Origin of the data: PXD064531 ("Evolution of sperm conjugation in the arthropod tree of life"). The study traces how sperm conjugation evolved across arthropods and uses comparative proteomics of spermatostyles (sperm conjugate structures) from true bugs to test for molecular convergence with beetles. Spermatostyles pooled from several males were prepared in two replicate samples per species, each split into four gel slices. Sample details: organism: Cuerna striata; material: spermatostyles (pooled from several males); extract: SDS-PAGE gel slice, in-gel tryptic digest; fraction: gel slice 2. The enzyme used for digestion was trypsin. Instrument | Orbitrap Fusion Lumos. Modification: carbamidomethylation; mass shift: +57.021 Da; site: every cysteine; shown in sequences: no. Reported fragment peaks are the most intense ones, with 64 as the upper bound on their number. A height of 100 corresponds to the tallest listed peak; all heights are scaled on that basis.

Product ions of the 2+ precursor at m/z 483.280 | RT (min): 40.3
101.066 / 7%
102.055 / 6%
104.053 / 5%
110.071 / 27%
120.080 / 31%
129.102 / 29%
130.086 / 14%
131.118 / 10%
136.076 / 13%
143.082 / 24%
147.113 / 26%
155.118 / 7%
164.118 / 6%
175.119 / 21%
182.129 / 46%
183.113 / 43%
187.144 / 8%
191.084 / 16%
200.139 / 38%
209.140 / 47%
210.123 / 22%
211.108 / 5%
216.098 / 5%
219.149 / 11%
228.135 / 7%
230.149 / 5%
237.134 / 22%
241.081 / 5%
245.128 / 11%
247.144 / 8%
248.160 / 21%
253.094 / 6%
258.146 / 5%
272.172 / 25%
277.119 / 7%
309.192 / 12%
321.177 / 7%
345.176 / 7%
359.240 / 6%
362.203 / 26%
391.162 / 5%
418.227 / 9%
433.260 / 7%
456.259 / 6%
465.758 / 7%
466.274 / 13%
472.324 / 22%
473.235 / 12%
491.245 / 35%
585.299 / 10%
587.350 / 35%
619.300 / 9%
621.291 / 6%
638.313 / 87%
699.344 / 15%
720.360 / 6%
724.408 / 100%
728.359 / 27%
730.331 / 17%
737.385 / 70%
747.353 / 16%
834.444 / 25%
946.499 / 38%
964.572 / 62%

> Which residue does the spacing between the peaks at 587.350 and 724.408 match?
A residue mass of 137.059, that of histidine (H), matches the observed gap of 137.058.

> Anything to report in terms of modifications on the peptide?
Nope.

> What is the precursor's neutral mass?
The neutral mass is 964.545 Da, from (m/z − 1.00728) × 2.

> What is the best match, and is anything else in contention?
LQHDIALR, 99%

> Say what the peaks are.
y1+ +R 175.119
y3+ +AL 359.240
y4+ +I 472.324
y5+ +D 587.350
y6+ +H 724.408
y7-NH3++ 418.227
imm. H 110.071
Looks chimeric with: QVVFENTK (2+), giving y1+ 147.113, b2+ 228.135, y2+ 248.160, y3+ 362.203, y4+ 491.245, y5+ 638.313, y6+ 737.385